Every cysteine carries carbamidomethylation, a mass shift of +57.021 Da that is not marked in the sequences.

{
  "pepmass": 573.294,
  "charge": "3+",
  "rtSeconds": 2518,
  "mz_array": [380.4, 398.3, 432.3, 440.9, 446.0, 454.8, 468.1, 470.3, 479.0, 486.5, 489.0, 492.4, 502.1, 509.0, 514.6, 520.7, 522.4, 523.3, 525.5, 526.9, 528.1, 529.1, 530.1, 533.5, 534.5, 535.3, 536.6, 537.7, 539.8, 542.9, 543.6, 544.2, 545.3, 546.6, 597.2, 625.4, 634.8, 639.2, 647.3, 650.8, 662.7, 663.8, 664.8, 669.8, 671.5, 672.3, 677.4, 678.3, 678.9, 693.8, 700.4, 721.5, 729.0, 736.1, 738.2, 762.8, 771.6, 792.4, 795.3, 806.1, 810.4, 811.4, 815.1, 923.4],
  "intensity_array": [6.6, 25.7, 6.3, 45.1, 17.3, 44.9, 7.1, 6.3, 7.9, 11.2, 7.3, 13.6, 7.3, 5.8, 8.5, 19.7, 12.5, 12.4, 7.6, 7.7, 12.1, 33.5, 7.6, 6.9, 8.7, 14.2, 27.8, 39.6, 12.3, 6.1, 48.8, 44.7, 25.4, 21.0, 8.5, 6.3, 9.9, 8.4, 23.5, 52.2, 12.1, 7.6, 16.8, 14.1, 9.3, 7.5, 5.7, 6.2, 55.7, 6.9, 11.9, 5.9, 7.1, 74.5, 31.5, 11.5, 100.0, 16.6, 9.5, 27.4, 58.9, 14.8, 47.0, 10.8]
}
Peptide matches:
  DQHSKQAIYTRAAASA: firm
Modified residues: none
Formula: C72H116N24O25
Theoretical neutral mass: 1716.8543 Da
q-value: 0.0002
Precursor neutral mass: 1716.860 Da
Order taken from the database: D1-Q2, K5-A7, T10-R11
Assignments: 647.3 is y7, 810.4 is y8, 923.4 is y9, 669.8 is y13++, 738.2 is y14++, 492.4 is y14+++, 468.1 is b4, 795.3 is b7, 398.3 is b7++, 454.8 is b8++, 536.6 is b9++, 664.8 is b11++, 700.4 is b12++, 736.1 is b13++, 771.6 is b14++, 815.1 is b15++, 806.1 is b15-H2O++, 811.4 is y8 iso1

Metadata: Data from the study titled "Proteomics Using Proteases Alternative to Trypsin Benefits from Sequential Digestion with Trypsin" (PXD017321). Taxonomy: Schizosaccharomyces pombe OY26. The measurements used LTQ Orbitrap Elite as the mass spectrometer and CID for fragmentation. MS2 resolution: low (0.5 m/z tolerance).